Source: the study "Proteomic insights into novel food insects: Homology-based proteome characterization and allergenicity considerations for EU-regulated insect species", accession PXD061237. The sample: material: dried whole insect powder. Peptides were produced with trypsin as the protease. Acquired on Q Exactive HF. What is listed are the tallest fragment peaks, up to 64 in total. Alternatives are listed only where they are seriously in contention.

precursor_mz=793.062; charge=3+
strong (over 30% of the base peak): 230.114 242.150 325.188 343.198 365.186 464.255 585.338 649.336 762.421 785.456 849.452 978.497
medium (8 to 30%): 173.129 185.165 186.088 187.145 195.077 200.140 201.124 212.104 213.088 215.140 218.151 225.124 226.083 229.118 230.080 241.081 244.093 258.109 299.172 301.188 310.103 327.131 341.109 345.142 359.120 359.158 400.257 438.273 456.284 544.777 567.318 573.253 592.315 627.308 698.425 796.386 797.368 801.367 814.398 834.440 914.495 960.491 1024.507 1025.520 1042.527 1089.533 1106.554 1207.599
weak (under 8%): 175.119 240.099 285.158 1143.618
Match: IQTIENDLDQTQESLGQVM(ox)AK
Chance of being right: 99%
Mods: oxidation on M19 | Molecular formula: C98H165N27O39S | Theoretical neutral mass: 2376.1479 Da | Cleavages seen: 14 of 20 | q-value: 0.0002
Fragment assignments: 649.336 [y6], 242.150 [b2], 585.338 [y6-64], 849.452 [y8], 365.186 [y3], 343.198 [b3], 978.497 [y9], 230.114 [int QT], 325.188 [b3-18], 464.255 [y4], 762.421 [y7], 785.456 [y8-64], 814.398 [b7], 244.093 [int EN], 218.151 [y2], 225.124 [b2-17], 438.273 [b4-18], 212.104 [int QT-18], 914.495 [y9-64], 301.188 [y3-64], 327.131 [int DQT-18], 201.124 [y2-17], 400.257 [y4-64], 187.145 [int TI-28], 1106.554 [y10], 1089.533 [y10-17], 258.109 [int QE], 592.315 [y5], 698.425 [y7-64], 299.172 [int LGQ], 215.140 [int TI], 1207.599 [y11], 359.120 [int END], 796.386 [b7-18], 456.284 [b4], 345.142 [int DQT], 359.158 [int TQE], 186.088 [int GQ], 229.118 [int DL], 200.140 [y2-18], 341.109 [int END-18], 567.318 [b5-18], 544.777 [y10-18^2], 797.368 [b7-17], 226.083 [int EN-18], 960.491 [y9-18], 230.080 [int ND], 240.099 [int QE-18], 285.158 [int GQV]